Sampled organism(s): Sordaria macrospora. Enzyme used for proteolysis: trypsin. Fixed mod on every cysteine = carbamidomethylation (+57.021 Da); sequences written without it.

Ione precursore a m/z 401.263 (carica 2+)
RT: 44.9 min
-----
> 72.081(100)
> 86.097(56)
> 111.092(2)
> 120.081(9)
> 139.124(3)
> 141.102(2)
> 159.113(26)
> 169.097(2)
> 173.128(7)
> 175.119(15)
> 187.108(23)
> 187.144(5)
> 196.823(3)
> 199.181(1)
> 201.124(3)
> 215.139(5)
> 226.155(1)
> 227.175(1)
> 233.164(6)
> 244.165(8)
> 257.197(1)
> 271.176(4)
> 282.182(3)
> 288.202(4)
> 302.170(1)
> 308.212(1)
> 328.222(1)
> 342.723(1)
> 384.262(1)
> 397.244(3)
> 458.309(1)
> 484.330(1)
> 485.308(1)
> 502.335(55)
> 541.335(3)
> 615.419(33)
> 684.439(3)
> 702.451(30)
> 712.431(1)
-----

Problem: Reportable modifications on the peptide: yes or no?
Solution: No.

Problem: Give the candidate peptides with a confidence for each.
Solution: VSITLLR
Chance of being right: 0.99

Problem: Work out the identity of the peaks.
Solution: 72.081 -> V immonium | 86.097 -> L/I immonium | 159.113 -> a2 | 169.097 -> b2-H2O | 173.128 -> int(SI-CO) | 175.119 -> y1 | 187.108 -> b2 | 187.144 -> int(IT-CO) | 199.181 -> int(LL-CO) | 201.124 -> int(SI) | 215.139 -> int(IT) | 227.175 -> int(LL) | 271.176 -> y2-NH3 | 282.182 -> b3-H2O | 288.202 -> y2 | 302.170 -> int(SIT) | 308.212 -> y5++ | 328.222 -> int(ITL) | 342.723 -> y6-H2O++ | 384.262 -> y3-NH3 | 485.308 -> y4-NH3 | 502.335 -> y4 | 615.419 -> y5 | 684.439 -> y6-H2O | 702.451 -> y6

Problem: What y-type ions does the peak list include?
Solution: y1, y2, y4, y5 and y6.

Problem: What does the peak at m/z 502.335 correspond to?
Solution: m/z 502.335 represents y4, namely the last 4 residues (TLLR), charge 1+.

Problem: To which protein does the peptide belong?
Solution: P-loop containing nucleoside triphosphate hydrolase protein (SMACR_02467, A0A8S8ZS53), residues 36 to 42.

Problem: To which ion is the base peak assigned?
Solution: The signal at m/z 72.081 is annotated V immonium: the immonium ion of valine.